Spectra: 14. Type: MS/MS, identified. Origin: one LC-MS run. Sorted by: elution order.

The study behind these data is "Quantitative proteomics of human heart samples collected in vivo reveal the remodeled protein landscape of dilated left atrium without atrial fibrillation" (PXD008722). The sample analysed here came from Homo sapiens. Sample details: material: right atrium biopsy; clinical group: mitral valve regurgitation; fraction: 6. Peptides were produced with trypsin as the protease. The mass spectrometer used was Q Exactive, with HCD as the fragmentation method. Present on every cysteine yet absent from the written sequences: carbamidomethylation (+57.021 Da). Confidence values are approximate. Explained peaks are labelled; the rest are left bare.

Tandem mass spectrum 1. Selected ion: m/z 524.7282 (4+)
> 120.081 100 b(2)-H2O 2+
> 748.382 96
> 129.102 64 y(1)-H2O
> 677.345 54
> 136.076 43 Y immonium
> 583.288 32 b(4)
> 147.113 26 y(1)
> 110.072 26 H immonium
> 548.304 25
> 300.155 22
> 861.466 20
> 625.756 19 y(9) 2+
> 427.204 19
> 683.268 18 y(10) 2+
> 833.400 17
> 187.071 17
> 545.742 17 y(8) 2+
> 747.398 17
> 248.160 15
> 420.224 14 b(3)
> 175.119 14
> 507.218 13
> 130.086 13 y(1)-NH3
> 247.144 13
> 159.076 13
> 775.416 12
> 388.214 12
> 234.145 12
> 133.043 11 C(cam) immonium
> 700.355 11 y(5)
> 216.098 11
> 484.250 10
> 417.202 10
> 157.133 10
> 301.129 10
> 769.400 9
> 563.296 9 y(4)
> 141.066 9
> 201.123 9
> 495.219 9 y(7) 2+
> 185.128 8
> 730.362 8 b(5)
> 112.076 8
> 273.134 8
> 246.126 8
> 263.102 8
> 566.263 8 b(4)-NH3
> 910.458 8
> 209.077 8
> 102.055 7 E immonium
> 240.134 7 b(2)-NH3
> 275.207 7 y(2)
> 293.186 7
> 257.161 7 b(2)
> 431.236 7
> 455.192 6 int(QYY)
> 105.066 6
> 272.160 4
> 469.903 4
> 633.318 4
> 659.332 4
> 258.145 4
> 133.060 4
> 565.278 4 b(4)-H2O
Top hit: KQYYFDCTCEHCQKK selected as M+1
Confidence: 99%
Chemical formula: C89H131N25O28S3
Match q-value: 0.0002
Source protein: Histone-lysine N-methyltransferase SMYD1 (SMYD1, Q8NB12)
Organism: Homo sapiens

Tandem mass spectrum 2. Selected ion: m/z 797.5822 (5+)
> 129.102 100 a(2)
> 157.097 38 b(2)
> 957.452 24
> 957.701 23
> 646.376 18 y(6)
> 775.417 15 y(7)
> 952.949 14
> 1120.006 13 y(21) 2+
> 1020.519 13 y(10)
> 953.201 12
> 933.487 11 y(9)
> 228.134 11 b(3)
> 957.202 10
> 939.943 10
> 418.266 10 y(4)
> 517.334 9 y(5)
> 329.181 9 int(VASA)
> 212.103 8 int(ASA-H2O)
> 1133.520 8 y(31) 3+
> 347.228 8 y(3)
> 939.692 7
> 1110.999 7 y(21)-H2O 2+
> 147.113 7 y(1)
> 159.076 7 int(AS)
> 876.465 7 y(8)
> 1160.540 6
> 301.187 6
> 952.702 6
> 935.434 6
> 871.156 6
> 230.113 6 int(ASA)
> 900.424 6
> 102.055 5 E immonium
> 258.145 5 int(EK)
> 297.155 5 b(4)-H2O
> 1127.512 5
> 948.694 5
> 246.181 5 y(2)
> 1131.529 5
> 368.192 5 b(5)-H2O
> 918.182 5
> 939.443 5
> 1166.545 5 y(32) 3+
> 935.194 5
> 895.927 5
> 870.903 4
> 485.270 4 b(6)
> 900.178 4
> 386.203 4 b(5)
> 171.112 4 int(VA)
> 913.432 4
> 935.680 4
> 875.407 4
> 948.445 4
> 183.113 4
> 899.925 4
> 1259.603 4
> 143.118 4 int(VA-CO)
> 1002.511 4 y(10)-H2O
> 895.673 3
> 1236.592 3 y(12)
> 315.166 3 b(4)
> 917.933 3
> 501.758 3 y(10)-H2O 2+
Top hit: GVASAVVSDEKQDESLKPSEEKEESSSESGTEEVATVK selected as M+2
Confidence: 90%
Chemical formula: C163H269N43O72
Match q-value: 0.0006
Source protein: Titin (TTN, Q8WZ42)
Organism: Homo sapiens

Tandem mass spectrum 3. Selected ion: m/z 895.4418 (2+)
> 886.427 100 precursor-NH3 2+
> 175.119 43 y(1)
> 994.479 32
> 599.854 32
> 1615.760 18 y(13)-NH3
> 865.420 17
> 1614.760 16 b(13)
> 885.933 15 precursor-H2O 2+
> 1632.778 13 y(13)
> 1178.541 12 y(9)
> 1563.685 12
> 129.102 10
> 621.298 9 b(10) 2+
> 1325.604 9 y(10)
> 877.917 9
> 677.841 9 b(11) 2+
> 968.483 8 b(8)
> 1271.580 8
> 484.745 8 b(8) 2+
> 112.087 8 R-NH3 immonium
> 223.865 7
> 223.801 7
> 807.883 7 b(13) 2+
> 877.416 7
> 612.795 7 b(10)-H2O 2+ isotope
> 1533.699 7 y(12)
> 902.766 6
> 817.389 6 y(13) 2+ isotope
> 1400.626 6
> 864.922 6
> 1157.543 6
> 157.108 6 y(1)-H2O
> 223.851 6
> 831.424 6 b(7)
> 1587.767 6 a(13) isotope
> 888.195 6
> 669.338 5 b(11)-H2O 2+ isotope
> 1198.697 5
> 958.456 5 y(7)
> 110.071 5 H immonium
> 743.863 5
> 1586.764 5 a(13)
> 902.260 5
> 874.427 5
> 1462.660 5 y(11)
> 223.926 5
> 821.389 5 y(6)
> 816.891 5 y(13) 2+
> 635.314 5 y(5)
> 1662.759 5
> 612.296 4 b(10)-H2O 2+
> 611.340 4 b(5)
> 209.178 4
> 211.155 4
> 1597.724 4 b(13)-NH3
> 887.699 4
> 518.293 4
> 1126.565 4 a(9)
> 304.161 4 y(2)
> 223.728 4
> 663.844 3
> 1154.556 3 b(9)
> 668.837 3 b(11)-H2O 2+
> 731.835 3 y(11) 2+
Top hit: RVAHFGYHWSLMER selected as M+1
Confidence: 99%
Chemical formula: C82H117N25O19S
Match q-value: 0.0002
Source protein: NADH dehydrogenase [ubiquinone] 1 alpha subcomplex subunit 1 (NDUFA1, O15239)
Organism: Homo sapiens

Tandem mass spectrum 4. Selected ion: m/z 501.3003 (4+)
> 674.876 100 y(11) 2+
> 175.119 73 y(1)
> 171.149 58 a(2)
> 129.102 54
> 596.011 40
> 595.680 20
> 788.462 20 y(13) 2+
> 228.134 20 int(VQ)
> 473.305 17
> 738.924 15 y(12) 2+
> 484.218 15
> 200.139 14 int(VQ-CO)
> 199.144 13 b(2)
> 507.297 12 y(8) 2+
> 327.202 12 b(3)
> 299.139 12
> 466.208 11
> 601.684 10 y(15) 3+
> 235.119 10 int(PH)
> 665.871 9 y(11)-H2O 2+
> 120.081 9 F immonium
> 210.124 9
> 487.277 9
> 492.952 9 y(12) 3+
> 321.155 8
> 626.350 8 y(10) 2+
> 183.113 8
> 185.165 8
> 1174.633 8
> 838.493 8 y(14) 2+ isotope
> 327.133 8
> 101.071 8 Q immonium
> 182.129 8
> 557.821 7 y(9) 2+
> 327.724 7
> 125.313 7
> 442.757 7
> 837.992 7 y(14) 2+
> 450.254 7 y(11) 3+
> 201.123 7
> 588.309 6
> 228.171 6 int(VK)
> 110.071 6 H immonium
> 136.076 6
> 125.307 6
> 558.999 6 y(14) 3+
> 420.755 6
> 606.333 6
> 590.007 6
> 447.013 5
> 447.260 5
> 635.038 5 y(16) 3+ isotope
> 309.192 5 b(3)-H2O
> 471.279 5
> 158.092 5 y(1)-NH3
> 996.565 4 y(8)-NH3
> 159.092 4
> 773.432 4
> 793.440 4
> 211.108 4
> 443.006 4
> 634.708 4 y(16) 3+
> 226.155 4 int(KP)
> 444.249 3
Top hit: VVQVVKPHTPLIRFPDR selected as M+1
Confidence: 99%
Chemical formula: C93H153N27O22
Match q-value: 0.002
Source protein: Alpha-ketoglutarate dehydrogenase component 4 (KGD4, P82909)
Organism: Homo sapiens

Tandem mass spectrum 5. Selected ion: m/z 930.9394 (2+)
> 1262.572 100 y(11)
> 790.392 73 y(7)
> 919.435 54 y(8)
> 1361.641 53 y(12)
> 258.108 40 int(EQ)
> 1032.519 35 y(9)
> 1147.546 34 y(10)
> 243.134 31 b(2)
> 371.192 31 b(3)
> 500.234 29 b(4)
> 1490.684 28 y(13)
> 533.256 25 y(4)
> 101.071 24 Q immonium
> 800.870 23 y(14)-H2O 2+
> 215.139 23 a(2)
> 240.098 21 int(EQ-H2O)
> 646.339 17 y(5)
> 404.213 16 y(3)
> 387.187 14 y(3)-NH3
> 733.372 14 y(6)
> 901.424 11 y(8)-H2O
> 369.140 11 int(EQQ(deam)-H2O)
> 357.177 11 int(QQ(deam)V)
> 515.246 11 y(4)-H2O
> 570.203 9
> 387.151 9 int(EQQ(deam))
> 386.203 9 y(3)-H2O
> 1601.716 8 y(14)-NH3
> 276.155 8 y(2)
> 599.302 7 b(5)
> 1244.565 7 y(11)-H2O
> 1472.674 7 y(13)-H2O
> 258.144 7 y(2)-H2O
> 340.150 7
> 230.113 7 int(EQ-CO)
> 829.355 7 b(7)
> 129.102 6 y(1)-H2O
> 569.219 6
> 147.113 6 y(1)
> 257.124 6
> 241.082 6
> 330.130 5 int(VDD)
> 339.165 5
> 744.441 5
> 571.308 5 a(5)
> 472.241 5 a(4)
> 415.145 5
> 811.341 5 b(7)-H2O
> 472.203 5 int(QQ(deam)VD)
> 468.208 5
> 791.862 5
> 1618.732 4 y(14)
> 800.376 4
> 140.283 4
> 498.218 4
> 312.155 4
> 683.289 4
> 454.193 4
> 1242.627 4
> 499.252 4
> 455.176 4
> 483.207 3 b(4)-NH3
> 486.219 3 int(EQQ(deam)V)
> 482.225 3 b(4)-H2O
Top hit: LEQQ(deam)VDDLEGSLEQEK
Confidence: 99%
Chemical formula: C77H125N19O34
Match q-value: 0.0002

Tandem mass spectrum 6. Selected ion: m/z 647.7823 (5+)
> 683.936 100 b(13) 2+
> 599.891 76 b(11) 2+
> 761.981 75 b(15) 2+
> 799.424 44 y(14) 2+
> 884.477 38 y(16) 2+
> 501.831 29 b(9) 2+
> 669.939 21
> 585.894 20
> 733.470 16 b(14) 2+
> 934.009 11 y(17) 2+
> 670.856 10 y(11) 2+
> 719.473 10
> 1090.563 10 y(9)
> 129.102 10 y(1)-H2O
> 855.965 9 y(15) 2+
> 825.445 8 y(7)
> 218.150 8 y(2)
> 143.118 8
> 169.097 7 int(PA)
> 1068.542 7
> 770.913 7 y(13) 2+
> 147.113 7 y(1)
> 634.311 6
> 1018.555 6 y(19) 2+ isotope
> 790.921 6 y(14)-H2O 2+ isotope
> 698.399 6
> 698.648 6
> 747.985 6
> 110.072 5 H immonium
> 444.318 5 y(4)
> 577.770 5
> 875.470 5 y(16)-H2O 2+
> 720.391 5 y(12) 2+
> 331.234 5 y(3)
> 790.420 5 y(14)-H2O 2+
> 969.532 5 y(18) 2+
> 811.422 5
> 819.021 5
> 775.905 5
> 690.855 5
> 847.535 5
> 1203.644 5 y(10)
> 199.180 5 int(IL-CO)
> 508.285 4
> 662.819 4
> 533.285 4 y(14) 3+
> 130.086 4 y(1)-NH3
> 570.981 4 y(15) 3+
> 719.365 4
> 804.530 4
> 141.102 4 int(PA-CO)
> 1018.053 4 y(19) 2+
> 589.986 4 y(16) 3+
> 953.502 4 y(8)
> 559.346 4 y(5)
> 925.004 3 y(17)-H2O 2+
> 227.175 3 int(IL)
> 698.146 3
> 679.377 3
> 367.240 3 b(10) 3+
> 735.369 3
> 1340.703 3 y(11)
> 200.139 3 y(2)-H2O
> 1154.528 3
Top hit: LRLVGRPPLPVPAVGIGTVHLHQHEDILAK selected as M+2
Confidence: 99%
Chemical formula: C148H246N44O37
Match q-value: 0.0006
Source protein: 2-oxoadipate dehydrogenase complex component E1 (DHTKD1, Q96HY7)
Organism: Homo sapiens

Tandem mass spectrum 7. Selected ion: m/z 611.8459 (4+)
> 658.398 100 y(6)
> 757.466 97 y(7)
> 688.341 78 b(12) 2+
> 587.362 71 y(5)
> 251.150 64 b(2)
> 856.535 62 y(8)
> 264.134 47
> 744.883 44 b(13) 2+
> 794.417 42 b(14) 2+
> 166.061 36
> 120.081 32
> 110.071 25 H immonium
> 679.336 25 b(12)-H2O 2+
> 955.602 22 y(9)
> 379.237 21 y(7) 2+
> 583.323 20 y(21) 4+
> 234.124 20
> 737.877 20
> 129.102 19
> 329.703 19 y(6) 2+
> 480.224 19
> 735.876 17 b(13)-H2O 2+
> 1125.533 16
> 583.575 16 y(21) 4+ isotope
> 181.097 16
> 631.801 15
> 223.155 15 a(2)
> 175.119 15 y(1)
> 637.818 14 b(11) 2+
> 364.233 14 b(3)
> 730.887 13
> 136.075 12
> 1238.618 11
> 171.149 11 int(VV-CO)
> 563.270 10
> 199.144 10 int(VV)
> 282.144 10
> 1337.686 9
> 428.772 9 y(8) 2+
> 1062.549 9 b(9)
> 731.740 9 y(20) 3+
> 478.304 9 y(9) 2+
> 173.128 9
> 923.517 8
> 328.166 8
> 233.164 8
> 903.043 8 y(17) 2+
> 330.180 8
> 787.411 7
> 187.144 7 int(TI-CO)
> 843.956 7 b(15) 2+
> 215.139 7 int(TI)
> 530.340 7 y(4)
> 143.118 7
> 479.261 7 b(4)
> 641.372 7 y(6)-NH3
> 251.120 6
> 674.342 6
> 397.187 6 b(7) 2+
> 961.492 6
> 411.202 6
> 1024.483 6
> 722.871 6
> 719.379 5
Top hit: IHLDCPGRIPDTIVVVAGNKLR selected as M+1
Confidence: 99%
Chemical formula: C107H183N33O30S
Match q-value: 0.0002
Source protein: Myosin-binding protein C, cardiac-type (MYBPC3, Q14896)
Organism: Homo sapiens

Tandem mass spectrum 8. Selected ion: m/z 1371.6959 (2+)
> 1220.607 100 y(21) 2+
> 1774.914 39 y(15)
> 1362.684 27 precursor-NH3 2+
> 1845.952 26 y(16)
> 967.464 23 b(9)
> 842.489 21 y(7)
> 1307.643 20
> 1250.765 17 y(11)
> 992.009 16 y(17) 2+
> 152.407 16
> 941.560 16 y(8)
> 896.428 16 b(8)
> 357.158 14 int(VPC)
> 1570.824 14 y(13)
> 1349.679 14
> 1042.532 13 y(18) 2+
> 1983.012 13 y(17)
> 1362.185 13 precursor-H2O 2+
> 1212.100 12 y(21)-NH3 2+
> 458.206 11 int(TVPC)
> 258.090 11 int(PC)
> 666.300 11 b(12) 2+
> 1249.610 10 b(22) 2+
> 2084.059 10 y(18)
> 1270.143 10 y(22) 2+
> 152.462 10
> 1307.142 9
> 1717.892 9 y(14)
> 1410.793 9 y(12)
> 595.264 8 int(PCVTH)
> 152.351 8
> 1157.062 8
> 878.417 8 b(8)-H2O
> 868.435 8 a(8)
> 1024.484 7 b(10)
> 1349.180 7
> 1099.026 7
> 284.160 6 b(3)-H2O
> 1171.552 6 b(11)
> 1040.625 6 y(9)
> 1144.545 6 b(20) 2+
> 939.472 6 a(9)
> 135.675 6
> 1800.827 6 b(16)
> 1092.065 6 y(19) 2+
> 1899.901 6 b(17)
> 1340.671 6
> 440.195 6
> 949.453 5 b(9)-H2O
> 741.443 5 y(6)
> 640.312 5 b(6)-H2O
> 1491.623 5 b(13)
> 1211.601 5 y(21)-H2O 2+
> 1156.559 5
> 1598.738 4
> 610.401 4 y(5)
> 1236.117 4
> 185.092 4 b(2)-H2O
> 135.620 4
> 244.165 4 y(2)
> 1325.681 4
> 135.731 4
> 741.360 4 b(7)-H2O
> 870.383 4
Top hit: TTVPCVTHAGFCCPLVVTMRPIPK selected as M+1
Confidence: 99%
Chemical formula: C120H197N33O32S4
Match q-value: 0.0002
Source protein: D-glutamate cyclase, mitochondrial (DGLUCY, Q7Z3D6)
Organism: Homo sapiens

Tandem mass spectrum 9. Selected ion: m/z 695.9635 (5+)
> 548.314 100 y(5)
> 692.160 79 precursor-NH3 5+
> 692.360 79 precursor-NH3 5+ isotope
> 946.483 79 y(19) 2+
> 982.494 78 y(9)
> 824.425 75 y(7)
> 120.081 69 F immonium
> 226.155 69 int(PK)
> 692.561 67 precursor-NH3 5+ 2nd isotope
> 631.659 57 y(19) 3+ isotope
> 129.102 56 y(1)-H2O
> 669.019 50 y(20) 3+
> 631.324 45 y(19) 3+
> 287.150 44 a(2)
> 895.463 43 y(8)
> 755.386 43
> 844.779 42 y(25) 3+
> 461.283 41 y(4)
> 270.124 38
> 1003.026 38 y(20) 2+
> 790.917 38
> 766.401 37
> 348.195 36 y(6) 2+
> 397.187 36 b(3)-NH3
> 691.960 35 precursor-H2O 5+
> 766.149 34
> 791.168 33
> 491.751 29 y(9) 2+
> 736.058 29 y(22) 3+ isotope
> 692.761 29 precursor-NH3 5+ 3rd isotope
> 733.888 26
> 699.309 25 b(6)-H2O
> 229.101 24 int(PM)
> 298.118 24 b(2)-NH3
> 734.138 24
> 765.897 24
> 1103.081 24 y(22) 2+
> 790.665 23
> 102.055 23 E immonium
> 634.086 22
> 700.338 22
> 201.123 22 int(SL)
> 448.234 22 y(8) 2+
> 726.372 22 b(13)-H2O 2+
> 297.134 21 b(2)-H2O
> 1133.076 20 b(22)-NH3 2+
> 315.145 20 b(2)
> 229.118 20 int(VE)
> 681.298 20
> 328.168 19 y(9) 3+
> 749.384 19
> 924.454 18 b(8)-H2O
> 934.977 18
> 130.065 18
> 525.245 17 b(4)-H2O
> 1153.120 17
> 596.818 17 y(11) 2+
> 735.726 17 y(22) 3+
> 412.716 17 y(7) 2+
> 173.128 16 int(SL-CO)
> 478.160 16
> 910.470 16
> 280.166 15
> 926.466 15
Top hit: QWVESSPKPMVSLLGSGRPTGSPLSAEFSGTRK selected as M+2
Confidence: 90%
Chemical formula: C152H245N43O48S
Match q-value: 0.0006
Source protein: Tensin-3 (TNS3, Q68CZ2)
Organism: Homo sapiens

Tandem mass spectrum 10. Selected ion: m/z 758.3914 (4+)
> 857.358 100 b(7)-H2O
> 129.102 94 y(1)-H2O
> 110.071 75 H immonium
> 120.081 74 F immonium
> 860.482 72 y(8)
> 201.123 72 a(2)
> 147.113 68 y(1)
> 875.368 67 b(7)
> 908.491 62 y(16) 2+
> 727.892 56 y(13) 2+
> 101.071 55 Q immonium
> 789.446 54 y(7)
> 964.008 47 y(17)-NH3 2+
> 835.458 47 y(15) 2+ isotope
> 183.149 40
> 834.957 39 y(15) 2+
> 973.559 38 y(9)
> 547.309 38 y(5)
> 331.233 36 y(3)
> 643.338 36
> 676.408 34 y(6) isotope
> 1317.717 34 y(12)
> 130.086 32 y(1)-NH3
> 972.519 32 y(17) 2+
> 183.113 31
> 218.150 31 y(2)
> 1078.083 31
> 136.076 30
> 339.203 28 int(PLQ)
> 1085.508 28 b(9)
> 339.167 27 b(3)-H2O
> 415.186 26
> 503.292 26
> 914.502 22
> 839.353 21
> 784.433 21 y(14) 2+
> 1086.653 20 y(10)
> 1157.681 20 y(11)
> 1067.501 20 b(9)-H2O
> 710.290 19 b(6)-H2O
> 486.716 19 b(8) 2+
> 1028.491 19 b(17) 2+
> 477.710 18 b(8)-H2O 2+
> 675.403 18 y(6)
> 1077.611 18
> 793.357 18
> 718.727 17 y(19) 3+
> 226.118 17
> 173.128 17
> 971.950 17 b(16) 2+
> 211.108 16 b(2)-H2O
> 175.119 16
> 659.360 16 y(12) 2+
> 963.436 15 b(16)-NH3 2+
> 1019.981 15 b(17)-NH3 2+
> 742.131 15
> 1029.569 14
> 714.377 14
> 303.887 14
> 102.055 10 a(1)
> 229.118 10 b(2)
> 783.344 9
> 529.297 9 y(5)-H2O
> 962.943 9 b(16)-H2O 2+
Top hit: EVQM(ox)HSFPLQFTLHCALLANKTDLAK selected as M+2
Confidence: 90%
Other contenders: EVQMH(ox)SFPLQFTLHCALLANKTDLAK selected as M+2, probability 5%
Too few site-determining ions to place the modification firmly.
Chemical formula: C135H214N36O39S2
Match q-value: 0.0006
Source protein: Leucine-rich PPR motif-containing protein, mitochondrial (LRPPRC, P42704)
Organism: Homo sapiens

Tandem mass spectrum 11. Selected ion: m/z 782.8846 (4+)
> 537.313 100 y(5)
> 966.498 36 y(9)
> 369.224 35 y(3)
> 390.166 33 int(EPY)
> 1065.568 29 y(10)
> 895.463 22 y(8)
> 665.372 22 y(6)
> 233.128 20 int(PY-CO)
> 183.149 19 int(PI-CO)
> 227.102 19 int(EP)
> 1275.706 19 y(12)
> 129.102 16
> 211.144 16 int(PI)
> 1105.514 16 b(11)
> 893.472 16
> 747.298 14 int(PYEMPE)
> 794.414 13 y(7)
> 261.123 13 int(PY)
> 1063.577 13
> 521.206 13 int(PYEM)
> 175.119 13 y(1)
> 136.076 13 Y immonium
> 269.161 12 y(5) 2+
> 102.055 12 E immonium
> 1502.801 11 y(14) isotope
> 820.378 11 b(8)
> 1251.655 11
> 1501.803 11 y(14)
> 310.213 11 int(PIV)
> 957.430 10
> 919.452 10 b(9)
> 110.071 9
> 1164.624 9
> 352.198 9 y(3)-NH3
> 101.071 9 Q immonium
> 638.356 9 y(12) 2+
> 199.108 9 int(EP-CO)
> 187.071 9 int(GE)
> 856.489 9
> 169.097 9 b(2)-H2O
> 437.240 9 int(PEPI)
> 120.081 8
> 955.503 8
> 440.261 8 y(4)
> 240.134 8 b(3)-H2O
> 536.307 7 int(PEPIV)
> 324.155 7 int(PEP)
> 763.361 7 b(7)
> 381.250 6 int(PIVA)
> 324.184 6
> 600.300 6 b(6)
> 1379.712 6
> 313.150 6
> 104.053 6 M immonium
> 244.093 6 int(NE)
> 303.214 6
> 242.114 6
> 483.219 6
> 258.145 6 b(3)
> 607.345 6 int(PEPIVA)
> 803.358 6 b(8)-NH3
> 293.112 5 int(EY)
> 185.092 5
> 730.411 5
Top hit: VSAVNEYGVGEPYEMPEPIVATEQPAPPR selected as M+2
Confidence: 99%
Chemical formula: C139H212N34O46S
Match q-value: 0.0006
Source protein: Titin (TTN, Q8WZ42)
Organism: Homo sapiens

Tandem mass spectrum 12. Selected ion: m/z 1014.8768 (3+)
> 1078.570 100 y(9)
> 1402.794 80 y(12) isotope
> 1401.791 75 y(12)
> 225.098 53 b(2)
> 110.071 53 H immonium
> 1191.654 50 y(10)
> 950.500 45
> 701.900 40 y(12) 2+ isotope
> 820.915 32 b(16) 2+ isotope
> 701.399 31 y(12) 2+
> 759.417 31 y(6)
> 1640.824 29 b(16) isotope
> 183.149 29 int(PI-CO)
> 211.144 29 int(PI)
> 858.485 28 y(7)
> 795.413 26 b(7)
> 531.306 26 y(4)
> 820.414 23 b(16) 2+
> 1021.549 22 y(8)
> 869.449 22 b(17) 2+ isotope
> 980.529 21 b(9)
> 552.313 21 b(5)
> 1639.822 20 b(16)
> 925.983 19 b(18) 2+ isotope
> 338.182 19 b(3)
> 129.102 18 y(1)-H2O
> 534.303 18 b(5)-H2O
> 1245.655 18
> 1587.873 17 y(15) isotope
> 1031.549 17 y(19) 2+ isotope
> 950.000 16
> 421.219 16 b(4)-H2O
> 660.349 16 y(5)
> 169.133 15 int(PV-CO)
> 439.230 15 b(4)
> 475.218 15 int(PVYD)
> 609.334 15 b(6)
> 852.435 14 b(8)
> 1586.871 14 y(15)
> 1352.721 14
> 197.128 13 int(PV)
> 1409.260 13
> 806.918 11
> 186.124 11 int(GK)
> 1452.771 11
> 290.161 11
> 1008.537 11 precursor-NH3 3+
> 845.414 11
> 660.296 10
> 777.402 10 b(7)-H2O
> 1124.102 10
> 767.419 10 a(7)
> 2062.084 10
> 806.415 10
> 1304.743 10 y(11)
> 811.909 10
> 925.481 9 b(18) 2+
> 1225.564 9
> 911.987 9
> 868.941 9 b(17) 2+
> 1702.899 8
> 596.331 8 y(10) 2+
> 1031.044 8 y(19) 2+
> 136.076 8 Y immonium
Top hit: HSITLGWGKPVYDGGAPIIGYVVEMRPK selected as M+2
Confidence: 99%
Chemical formula: C141H218N36O37S
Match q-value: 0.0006
Source protein: Titin (TTN, Q8WZ42)
Organism: Homo sapiens

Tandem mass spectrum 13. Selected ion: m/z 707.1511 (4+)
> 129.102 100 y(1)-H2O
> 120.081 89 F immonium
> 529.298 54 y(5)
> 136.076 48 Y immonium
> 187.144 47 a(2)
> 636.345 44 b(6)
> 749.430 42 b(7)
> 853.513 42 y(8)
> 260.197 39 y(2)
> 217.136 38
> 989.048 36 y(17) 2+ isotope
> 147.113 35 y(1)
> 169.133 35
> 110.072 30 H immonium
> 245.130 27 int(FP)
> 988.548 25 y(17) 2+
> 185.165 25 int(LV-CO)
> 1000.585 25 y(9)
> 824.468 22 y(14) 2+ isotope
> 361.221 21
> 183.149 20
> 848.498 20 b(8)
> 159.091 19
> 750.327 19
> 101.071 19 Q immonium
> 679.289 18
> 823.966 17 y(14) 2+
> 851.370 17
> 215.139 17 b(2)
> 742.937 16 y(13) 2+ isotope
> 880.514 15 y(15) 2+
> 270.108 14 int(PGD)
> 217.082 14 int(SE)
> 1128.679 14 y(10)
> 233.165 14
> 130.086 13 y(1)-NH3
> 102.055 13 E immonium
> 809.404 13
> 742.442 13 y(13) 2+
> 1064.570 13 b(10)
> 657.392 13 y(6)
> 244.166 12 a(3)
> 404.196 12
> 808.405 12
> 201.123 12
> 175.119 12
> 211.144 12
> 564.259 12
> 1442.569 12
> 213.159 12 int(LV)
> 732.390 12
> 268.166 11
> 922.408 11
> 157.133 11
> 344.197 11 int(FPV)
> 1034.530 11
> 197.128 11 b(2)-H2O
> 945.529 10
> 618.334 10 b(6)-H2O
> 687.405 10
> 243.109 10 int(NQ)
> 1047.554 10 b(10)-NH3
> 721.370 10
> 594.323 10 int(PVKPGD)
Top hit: TLGHNLLVSELYNQLKFPVKPGDLK selected as M+2
Confidence: 99%
Chemical formula: C131H211N33O36
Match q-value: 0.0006
Source protein: Cullin-4A (CUL4A, Q13619)
Organism: Homo sapiens

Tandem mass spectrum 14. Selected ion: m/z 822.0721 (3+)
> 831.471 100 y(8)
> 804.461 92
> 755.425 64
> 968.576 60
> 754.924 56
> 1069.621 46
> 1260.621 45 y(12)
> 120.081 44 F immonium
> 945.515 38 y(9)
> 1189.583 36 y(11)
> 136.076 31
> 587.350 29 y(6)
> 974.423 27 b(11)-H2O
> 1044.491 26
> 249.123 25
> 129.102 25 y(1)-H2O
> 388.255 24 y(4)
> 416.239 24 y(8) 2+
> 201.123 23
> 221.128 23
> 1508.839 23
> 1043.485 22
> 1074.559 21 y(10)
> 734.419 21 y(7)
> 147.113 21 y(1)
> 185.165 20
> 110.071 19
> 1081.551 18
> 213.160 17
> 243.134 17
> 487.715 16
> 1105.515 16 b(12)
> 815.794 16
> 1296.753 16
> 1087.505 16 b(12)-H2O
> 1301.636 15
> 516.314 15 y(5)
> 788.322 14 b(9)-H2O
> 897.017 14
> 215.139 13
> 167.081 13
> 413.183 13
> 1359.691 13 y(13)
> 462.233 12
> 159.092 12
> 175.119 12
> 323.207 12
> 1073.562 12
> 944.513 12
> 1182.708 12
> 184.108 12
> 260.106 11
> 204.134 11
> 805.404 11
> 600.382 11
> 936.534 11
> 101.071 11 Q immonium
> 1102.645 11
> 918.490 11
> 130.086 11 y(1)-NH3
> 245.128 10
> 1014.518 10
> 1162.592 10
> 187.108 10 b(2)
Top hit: VSN(deam)GAGTMSVSLVADENPFAQGALK
Confidence: 85%
Chemical formula: C105H170N28O38S
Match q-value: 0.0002
Source protein: Gelsolin (GSN, P06396)
Organism: Homo sapiens